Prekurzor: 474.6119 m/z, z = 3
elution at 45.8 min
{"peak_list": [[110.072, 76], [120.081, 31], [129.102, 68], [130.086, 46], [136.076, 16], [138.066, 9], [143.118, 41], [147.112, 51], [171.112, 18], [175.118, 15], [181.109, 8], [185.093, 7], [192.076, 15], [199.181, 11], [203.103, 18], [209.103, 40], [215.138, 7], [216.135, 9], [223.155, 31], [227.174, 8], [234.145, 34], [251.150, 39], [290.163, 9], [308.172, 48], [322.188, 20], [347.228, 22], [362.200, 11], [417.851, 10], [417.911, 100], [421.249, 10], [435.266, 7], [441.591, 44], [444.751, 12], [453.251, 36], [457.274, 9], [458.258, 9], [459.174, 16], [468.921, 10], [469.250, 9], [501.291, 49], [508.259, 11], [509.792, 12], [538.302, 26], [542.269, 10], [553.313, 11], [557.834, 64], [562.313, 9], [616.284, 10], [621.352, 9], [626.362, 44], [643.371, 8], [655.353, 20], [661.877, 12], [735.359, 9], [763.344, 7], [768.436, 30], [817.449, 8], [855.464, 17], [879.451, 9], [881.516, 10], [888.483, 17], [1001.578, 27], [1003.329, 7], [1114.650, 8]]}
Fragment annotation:
m/z 147.112: y1
m/z 234.145: y2
m/z 347.228: y3
m/z 817.449: y7
m/z 888.483: y8
m/z 444.751: y8(2+)
m/z 1001.578: y9
m/z 501.291: y9(2+)
m/z 1114.650: y10
m/z 557.834: y10(2+)
m/z 626.362: y11(2+)
m/z 417.911: y11(3+)
m/z 661.877: y12(2+)
m/z 441.591: y12(3+)
m/z 171.112: b2
m/z 308.172: b3
m/z 421.249: b4
m/z 538.302: b10(2+)
m/z 129.102: y1-H2O
m/z 130.086: y1-NH3
m/z 216.135: y2-H2O
m/z 290.163: b3-H2O
m/z 143.118: a2
m/z 181.109: internal-AH-CO
m/z 199.181: internal-LL-CO
m/z 209.103: internal-AH
m/z 223.155: internal-HL-CO
m/z 227.174: internal-LL
m/z 251.150: internal-HL
m/z 322.188: internal-AHL
m/z 110.072: H immonium
Leading candidate: VAHLLAARQDLSK (99%)
PTMs: none
Formula: C62H108N20O18
Calculated monoisotopic mass: 1420.8150 Da
Error: -0.8 ppm
Bond coverage: 9 of 12
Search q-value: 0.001
Protein match: Protein FAM98A (Fam98a, Q3TJZ6)
Precursor neutral mass: 1420.814 Da
Specificity: one end was not made by the enzyme
Residues whose order the peaks leave open: A7-D10

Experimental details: The sample originates from Mus musculus. The sample: strain: NRAS-mutated mouse melanoma cells; material: cultured melanoma cells; medium: HAM F-12 with 10% fetal bovine serum; extract: anti-ARAF immunoprecipitation, on-bead tryptic digest. Digestion was done with trypsin. Peptides were fragmented with HCD and the spectra were recorded on Q Exactive HF-X.